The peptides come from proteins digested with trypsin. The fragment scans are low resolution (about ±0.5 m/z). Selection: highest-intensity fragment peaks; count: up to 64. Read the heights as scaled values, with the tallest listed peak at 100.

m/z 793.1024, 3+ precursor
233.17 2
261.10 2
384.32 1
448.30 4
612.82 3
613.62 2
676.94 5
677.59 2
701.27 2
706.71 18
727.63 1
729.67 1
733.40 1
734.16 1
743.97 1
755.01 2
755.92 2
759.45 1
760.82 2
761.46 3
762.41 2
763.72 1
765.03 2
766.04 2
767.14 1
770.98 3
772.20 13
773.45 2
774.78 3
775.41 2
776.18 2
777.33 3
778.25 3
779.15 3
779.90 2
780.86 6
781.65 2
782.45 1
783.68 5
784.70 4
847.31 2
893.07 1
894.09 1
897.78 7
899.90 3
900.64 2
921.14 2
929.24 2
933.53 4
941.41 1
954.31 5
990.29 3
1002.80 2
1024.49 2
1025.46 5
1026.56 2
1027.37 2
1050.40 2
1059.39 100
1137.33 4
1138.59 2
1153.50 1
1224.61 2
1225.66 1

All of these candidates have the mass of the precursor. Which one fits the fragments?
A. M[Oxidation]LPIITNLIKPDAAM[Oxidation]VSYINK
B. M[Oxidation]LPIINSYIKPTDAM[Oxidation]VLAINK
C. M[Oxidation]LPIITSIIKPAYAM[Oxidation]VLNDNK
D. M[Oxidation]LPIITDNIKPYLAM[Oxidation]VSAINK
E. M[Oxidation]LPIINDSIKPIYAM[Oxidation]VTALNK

Option A. For the b and y ions, the match counts are 14 for A, 6 for B, 9 for C, 9 for D and 8 for E.

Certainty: very high
Labelled peaks: [(1224.61, "y11"), (612.82, "y11^2"), (676.94, "y12^2 +K"), (897.78, "y16^2"), (954.31, "y17^2 +I"), (706.71, "y19^3 +PI"), (1025.46, "b9"), (1059.39, "y19^2 or b19^2"), (1026.56, "b9 iso1"), (1225.66, "y11 iso1")]